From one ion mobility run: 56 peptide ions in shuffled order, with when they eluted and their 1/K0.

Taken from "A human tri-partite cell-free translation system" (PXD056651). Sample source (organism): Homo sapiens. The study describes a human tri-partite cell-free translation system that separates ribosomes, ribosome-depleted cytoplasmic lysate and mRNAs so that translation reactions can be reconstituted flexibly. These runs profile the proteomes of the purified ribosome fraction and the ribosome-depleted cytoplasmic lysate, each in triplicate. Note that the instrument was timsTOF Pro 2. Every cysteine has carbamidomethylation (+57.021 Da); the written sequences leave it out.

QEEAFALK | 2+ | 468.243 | 39.6 min | 0.803
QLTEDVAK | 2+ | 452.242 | 20.2 min | 0.809
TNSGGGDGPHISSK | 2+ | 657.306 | 9.7 min | 0.921
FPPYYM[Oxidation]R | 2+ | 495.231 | 42.8 min | 0.811
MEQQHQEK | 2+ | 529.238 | 1.2 min | 0.829
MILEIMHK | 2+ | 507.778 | 55.7 min | 0.858
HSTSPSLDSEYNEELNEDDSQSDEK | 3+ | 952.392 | 42.7 min | 0.972
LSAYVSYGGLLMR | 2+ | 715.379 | 82.7 min | 1.016
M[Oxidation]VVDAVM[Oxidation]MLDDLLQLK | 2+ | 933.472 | 105.6 min | 1.144
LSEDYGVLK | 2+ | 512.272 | 45.7 min | 0.836
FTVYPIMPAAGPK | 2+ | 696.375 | 80.7 min | 0.961
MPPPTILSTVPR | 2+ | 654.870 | 74.0 min | 0.938
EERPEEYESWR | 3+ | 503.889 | 33.6 min | 0.769
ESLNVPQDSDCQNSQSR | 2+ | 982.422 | 30.0 min | 1.108
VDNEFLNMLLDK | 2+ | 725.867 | 103.9 min | 1.009
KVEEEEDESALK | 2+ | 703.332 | 16.8 min | 0.944
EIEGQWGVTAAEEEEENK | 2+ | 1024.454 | 58.1 min | 1.122
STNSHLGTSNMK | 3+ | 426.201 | 10.5 min | 0.781
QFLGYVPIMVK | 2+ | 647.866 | 91.8 min | 0.967
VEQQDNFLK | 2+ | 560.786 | 35.1 min | 0.869
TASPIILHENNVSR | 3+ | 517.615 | 39.8 min | 0.805
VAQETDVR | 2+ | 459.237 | 11.2 min | 0.802
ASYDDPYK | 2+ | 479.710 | 21.7 min | 0.806
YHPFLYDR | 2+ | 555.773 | 40.8 min | 0.902
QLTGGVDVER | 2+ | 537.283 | 31.9 min | 0.876
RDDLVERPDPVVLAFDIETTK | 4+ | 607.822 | 88.1 min | 0.904
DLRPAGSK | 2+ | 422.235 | 9.8 min | 0.757
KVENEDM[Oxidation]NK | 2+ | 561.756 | 2.3 min | 0.835
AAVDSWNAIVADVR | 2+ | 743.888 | 83.5 min | 1.005
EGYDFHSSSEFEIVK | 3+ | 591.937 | 64.6 min | 0.863
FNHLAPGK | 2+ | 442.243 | 15.3 min | 0.790
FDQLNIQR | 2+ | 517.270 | 43.8 min | 0.847
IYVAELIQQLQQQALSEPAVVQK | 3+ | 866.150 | 104.8 min | 1.094
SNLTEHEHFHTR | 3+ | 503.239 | 12.5 min | 0.779
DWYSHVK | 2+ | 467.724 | 29.4 min | 0.792
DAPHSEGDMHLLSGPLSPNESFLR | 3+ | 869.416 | 82.6 min | 0.982
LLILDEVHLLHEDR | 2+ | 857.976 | 83.9 min | 1.144
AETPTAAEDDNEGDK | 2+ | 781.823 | 14.8 min | 0.989
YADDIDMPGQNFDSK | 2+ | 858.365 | 58.7 min | 1.055
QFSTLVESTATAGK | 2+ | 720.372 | 53.3 min | 0.979
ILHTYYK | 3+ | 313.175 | 20.4 min | 0.687
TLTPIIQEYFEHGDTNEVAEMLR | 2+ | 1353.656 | 103.7 min | 1.371
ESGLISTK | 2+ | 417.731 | 22.2 min | 0.760
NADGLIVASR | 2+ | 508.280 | 39.2 min | 0.845
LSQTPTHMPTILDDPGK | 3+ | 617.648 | 59.6 min | 0.891
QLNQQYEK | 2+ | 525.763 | 13.2 min | 0.858
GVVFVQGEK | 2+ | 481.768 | 38.2 min | 0.797
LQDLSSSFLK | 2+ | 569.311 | 66.0 min | 0.893
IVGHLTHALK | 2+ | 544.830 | 20.1 min | 0.916
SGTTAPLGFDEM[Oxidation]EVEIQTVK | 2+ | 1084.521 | 78.2 min | 1.204
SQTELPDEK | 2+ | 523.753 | 20.0 min | 0.823
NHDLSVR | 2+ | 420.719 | 11.4 min | 0.780
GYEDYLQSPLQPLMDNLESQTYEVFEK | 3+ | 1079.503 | 105.2 min | 1.058
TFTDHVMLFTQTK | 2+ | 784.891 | 68.0 min | 1.050
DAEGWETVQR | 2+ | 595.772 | 38.1 min | 0.876
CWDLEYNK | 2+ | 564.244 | 50.1 min | 0.873